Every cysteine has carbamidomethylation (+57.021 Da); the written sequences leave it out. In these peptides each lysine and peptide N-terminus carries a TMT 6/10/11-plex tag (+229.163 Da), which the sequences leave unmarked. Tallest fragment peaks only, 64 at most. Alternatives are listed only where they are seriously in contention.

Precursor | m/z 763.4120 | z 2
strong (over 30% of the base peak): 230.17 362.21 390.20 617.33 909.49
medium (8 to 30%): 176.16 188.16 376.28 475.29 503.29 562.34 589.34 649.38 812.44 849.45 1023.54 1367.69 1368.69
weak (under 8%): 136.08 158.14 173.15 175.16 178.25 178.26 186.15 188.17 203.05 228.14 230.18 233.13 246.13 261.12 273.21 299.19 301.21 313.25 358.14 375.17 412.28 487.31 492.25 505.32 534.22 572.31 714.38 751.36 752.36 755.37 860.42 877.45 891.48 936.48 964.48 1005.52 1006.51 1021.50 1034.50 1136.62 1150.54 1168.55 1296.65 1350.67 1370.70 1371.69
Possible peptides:
#1 CINPYSGEK, very strong
Formula: C61[13C]8H110N14[15N]2O20S; Explained intensity: 79%; Cleavages seen: 8 of 8; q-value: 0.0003; Source protein: Leucine--tRNA ligase (leuS, B8FUR3); Specificity: one end was not made by the enzyme; Stretches of unproven order: none
Matched peaks: immonium Y at 136.08, IN internal at 228.14, whole tag at 230.17, PY-CO internal at 233.13, PY internal at 261.12, a1 at 362.21, NPY internal at 375.17, y1 at 376.28, b1 at 390.20, a2 at 475.29, y2-H2O at 487.31, b2 at 503.29, y2 at 505.32, PYSGE internal at 534.22, y3 at 562.34, a3 at 589.34, b3 at 617.33, y4 at 649.38, b4 at 714.38, y5 at 812.44, a5 at 849.45, b5-NH3 at 860.42, b5 at 877.45, y6-H2O at 891.48, y6 at 909.49, a6 at 936.48, b6 at 964.48, y7-H2O at 1005.52, y7-NH3 at 1006.51, b7 at 1021.50, y7 at 1023.54, y8 at 1136.62, b8 at 1150.54

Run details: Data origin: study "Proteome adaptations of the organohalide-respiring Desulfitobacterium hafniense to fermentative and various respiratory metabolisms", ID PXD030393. The sample was prepared from Desulfitobacterium hafniense DCB-2. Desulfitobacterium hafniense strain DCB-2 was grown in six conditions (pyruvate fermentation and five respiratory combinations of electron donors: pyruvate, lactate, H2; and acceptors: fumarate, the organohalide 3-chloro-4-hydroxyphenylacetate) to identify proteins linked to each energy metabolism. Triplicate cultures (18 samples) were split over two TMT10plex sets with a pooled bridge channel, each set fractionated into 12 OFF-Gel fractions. Recorded for this sample: strain: DCB-2; material: cells; extract: OFF-Gel peptide fraction; fraction: 07. Proteins were subjected to digestion with trypsin. Mass spectrometer Orbitrap Fusion Lumos, fragmentation HCD.